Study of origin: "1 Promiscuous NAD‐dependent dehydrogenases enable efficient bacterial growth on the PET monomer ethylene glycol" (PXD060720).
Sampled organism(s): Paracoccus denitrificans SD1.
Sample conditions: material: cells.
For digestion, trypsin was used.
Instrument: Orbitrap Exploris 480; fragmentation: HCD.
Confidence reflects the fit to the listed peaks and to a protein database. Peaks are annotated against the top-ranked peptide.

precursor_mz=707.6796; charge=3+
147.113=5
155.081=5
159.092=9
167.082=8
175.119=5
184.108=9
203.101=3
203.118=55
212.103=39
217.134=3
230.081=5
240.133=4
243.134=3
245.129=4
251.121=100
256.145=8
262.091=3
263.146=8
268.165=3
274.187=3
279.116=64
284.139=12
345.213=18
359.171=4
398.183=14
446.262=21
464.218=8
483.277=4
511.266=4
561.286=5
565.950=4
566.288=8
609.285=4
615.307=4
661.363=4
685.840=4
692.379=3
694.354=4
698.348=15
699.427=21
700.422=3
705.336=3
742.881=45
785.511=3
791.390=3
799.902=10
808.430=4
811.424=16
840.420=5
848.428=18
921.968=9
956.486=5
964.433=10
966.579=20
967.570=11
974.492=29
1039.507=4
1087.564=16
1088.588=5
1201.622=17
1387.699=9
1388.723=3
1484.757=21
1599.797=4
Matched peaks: 147.113 y1+; 159.092 immonium W; 184.108 int(PN-CO); 212.103 int(PN); 217.134 int(FP-CO); 245.129 int(FP); 251.121 a2+; 256.145 int(PW-CO); 279.116 b2+; 284.139 int(PW); 345.213 y3+; 359.171 int(FPN); 398.183 int(NPW); 446.262 y4+; 511.266 int(PWNI); 561.286 y5+; 565.950 y14+++; 566.288 y14+++ isotope; 685.840 y11-NH3++; 694.354 y11++; 698.348 y6+; 742.881 y12++; 791.390 y13-NH3++; 799.902 y13++; 811.424 y7+; 848.428 y14++; 921.968 y15++; 956.486 y8-H2O+; 974.492 y8+; 1201.622 y10+; 1387.699 y11+; 1484.757 y12+
ID: FMFPNPWNIYLHDTPTK
Conf.: almost certain
Calculated mass: 2120.0190 Da; Intensity explained: 69%; Bonds covered: 13 of 16; Source protein: Peptidoglycan-binding domain 1 protein (Pden_1240, A1B1F1); Position in protein: 416-432; Order not shown by the fragments: F1-M2, N8-I9, P15-T16